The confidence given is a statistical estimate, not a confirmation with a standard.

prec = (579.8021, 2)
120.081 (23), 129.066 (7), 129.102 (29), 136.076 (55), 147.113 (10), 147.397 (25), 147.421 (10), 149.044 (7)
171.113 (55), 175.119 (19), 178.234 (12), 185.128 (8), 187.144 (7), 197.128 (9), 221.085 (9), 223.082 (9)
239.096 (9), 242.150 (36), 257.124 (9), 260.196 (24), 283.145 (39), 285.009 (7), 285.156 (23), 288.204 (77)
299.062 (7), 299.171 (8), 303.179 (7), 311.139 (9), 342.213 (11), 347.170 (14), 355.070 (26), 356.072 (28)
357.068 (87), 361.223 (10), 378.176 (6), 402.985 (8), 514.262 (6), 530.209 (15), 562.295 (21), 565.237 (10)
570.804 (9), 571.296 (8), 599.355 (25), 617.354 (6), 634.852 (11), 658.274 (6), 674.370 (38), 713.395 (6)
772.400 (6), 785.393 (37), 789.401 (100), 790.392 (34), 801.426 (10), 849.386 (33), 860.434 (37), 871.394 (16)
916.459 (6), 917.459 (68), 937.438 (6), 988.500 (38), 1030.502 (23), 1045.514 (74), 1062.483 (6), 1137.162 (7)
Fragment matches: [(147.113, "y1"), (260.196, "y2"), (617.354, "y5"), (674.370, "y6"), (789.401, "y7"), (860.434, "y8"), (917.459, "y9"), (988.500, "y10"), (1045.514, "y11"), (171.113, "b2"), (242.150, "b3"), (299.171, "b4"), (129.102, "y1-H2O"), (514.262, "y11-H2O++"), (570.804, "prec-H2O++"), (571.296, "prec-NH3++"), (257.124, "int GAGA")]
Putative IDs:
1. LGAGAN(+0.98)GIEDIK (99%)
Modified residues: deamidation on N6; Elemental formula: C49H83N13O19; Calculated mass: 1157.5928 Da; Precursor error: -2.7 ppm; Intensity explained: 40%

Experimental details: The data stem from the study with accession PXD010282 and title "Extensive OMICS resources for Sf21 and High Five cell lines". Species listed for the study: Spodoptera frugiperda and Trichoplusia ni. Experimental condition: strain: High Five; material: cells; extract: tryptic peptides, high pH reversed-phase prefractionated; method: MaxQuant Andromeda peak list, HCD FTMS. Proteins were cut into peptides with trypsin. Processing: isotope clusters collapsed and converted to charge 1; other peaks left as measured.